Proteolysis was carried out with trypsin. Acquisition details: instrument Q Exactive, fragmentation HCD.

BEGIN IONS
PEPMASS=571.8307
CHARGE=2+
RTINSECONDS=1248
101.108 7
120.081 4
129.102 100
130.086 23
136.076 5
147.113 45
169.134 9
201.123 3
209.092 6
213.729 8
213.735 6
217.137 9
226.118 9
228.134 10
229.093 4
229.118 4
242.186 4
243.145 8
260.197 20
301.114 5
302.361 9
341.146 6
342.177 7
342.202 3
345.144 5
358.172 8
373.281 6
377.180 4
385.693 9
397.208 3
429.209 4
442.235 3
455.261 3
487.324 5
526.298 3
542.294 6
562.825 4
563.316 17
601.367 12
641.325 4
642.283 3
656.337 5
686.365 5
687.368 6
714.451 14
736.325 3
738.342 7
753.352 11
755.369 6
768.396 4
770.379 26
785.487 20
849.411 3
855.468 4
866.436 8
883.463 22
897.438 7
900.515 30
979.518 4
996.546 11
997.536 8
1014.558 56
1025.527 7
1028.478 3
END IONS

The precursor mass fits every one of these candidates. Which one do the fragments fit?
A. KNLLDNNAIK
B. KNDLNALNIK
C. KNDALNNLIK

Option: C; peptide: KNDALNNLIK.

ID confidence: very strong, 99%
Labelled peaks: a1 at 101.108, y1-H2O at 129.102, y1-NH3 at 130.086, y1 at 147.113, b2-NH3 at 226.118, LN internal at 228.134, NN internal at 229.093, y2-H2O at 242.186, b2 at 243.145, y2 at 260.197, NDA internal at 301.114, b3-NH3 at 341.146, LNN internal at 342.177, b3 at 358.172, y3 at 373.281, b7-NH3^2 at 377.180, b7^2 at 385.693, b4 at 429.209, b8^2 at 442.235, LNNL internal at 455.261, y4 at 487.324, b5 at 542.294, prec-H2O^2 at 562.825, prec-NH3^2 at 563.316, y5 at 601.367, b6 at 656.337, y6 at 714.451, b7-NH3 at 753.352, b7 at 770.379, y7 at 785.487, a8 at 855.468, b8-NH3 at 866.436, b8 at 883.463, y8 at 900.515, b9-NH3 at 979.518, b9 at 996.546, y9-NH3 at 997.536, y9 at 1014.558